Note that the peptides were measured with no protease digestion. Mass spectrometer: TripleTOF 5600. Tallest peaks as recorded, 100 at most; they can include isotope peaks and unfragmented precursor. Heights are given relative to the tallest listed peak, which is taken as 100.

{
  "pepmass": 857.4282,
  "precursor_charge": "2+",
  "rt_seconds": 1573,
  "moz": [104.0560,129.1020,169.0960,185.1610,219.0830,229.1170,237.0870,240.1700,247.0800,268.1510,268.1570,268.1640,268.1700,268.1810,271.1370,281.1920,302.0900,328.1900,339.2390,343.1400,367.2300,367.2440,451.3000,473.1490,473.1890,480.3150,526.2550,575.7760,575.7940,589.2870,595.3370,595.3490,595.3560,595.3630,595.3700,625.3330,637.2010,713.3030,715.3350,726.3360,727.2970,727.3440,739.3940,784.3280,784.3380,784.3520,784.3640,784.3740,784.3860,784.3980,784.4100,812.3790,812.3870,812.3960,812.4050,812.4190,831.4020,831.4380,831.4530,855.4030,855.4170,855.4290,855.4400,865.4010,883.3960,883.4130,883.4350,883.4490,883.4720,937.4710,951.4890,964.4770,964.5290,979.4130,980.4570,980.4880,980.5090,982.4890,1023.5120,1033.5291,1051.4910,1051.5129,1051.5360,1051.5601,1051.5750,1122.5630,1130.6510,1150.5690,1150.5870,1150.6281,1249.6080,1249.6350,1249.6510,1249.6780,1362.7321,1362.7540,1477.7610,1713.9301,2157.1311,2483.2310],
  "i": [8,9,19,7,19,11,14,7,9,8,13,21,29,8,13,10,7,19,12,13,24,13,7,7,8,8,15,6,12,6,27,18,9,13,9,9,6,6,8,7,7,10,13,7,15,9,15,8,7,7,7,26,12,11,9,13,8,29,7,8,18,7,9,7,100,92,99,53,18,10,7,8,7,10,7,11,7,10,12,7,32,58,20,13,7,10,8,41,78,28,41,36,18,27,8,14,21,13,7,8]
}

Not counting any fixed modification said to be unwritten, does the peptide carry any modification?
None.

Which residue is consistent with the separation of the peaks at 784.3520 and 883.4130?
With a residue mass of 99.0684, valine (V) matches the gap of 99.0610.

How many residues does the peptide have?
It contains 17 residues.

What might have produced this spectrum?
APKGDEEGVPAVVIDMS, 0.99

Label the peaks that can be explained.
104.0560 imm. M, 169.0960 b2, 219.0830 y2-H2O, 237.0870 y2, 268.1640 VPA internal, 328.1900 VID internal, 367.2300 VPAV internal, 480.3150 PAVVI internal, 526.2550 b11^2, 575.7940 b12^2, 595.3490 PAVVID internal, 625.3330 b13^2, 727.3440 b7, 739.3940 b15^2, 784.3520 b8, 831.4380 y8, 855.4290 a9, 865.4010 b9-H2O, 883.4130 b9, 980.4570 b10, 1023.5120 a11, 1033.5291 b11-H2O, 1051.5129 b11, 1150.5690 b12, 1249.6350 b13, 1362.7321 b14, 1477.7610 b15